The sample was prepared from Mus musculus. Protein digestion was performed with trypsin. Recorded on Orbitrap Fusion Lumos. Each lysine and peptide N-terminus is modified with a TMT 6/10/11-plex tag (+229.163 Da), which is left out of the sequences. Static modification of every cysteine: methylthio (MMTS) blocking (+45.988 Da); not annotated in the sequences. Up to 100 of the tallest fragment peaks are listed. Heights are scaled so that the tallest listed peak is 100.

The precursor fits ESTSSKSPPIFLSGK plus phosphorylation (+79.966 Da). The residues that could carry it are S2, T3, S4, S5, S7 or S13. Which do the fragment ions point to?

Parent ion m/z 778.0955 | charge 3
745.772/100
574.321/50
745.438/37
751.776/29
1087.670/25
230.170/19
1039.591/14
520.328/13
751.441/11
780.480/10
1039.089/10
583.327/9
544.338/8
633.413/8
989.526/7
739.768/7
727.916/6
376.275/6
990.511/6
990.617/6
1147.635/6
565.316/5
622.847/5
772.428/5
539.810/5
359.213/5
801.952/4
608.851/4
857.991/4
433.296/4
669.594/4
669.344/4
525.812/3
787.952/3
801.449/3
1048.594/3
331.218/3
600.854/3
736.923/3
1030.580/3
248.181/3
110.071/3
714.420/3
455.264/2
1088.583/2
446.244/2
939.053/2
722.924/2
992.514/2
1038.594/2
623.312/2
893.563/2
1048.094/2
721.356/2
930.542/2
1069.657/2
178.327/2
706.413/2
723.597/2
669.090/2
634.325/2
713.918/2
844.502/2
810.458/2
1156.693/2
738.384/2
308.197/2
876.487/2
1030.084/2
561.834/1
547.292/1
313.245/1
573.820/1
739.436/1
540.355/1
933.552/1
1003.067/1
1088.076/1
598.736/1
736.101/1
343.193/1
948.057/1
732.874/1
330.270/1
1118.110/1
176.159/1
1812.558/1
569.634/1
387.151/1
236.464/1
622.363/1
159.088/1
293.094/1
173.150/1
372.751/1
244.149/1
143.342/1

ion(s): b6²⁺ at 539.810 and b5 at 721.356 | fits: S7 | does not fit: S5. With the modification on S7 there is a fit to b6²⁺ at 539.810, b4 at 634.325 and b5 at 721.356; with it on S4 there is not. Putting the modification on S7 matches b6²⁺ at 539.810, b4 at 634.325 and b5 at 721.356; putting it on T3 does not. The answer is S7, corresponding to ESTSSKS(+79.97)PPIFLSGK.

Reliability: almost certain, 99%
Fragment matches:
230.17: whole tag
308.20: internal PPI
331.22: a1
359.21: b1
376.28: y1
433.30: y2
446.24: b2
455.26: internal PPIF
520.33: y3
539.81: b6²⁺
544.34: y8²⁺
547.29: b3
574.32: b7-H3PO4²⁺
622.85: b8-H3PO4²⁺
623.31: b7²⁺
633.41: y4
634.33: b4
721.36: b5
727.92: b10-H3PO4²⁺
745.44: precursor-H3PO4³⁺
772.43: precursor-NH3³⁺
780.48: y5
801.45: b11-H3PO4²⁺
801.95: b11-H3PO4²⁺ iso1
844.50: y12-H3PO4²⁺
857.99: b12-H3PO4²⁺
893.56: y6
990.62: y7
1069.66: y8-H2O
1087.67: y8
1147.64: b7-H3PO4
1156.69: y9-H3PO4